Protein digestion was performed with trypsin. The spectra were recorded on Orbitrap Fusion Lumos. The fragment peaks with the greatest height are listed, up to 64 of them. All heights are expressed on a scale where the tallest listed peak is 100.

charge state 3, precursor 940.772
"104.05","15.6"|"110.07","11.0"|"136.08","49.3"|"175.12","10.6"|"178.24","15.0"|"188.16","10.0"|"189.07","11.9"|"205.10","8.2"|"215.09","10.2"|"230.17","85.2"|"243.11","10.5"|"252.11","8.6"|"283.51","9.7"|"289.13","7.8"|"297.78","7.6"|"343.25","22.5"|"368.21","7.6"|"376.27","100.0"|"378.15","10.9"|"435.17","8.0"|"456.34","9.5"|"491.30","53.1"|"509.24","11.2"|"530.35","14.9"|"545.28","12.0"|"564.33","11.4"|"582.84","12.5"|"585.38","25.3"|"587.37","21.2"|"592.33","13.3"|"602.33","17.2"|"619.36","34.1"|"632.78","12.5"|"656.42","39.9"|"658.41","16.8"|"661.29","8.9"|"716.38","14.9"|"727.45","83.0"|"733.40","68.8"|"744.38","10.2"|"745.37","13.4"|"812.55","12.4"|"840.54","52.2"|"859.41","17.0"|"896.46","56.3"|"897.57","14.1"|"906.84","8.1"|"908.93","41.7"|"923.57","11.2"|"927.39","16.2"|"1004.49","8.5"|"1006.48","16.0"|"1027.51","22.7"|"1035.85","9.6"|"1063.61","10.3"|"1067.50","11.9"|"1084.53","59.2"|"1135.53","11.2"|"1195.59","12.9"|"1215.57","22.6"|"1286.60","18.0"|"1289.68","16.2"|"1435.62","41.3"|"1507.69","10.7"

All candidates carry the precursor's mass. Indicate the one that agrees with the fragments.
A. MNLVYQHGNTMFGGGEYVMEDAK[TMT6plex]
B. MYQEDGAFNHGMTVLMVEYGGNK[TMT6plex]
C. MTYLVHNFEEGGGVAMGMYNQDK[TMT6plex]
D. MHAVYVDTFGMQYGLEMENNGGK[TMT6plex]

C
b and y ion matches: 1 for A, 2 for B, 17 for C and 1 for D.

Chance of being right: 0.99
Ions assigned: 104.05 [Imm-M] | 110.07 [Imm-H] | 136.08 [Imm-Y] | 189.07 [int(MG)] | 205.10 [a2] | 215.09 [b2-H2O] | 230.17 [intact tag] | 243.11 [int(NQ)] | 252.11 [int(HN)] | 376.27 [y1] | 378.15 [b3-H2O] | 491.30 [y2] | 509.24 [b4] | 602.33 [y3-NH3] | 619.36 [y3] | 632.78 [b10++] | 661.29 [b11++] | 716.38 [y4-NH3] | 733.40 [y4] | 745.37 [b6] | 859.41 [b7] | 896.46 [y5] | 1006.48 [b8] | 1027.51 [y6] | 1067.50 [y7-NH3] | 1084.53 [y7] | 1135.53 [b9] | 1215.57 [y8] | 1286.60 [y9] | 1435.62 [b13]